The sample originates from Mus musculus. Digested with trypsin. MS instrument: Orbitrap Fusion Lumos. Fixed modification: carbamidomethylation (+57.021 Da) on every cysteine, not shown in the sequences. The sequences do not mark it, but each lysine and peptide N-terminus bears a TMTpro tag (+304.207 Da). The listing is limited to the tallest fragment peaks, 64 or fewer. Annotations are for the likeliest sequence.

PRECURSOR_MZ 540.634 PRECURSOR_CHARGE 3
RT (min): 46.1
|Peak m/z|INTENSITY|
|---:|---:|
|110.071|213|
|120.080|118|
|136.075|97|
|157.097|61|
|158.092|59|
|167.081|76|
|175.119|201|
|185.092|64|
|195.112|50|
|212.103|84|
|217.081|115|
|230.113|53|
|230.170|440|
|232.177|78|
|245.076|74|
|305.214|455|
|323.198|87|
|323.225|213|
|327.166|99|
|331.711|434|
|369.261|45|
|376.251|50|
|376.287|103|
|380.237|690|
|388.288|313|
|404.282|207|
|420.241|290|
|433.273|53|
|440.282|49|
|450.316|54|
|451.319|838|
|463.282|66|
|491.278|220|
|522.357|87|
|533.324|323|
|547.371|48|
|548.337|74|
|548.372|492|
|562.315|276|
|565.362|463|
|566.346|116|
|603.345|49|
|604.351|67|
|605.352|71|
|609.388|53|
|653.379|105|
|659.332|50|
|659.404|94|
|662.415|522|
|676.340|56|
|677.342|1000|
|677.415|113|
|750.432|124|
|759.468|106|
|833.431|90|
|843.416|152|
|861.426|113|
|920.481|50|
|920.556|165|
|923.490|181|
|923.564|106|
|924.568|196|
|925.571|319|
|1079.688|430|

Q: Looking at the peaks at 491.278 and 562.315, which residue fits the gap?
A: It works out to 71.037, which fits alanine (A) (residue mass 71.037).

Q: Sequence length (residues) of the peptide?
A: It contains 10 residues.

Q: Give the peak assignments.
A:
157.097,int(PS-CO)
167.081,int(PS-H2O)
185.092,int(PS)
195.112,int(PP)
212.103,int(PN)
305.214,tag ion
323.198,y3-NH3^2
331.711,y3^2
380.237,y4^2
420.241,b1
451.319,y1
463.282,a2
491.278,b2
548.337,y2-NH3
562.315,b3
565.362,y2
659.332,b4-H2O
662.415,y3
677.342,b4
759.468,y4
833.431,a6
843.416,b6-H2O
861.426,b6

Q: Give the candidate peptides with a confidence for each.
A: DAADPSPPNK
Conf.: confident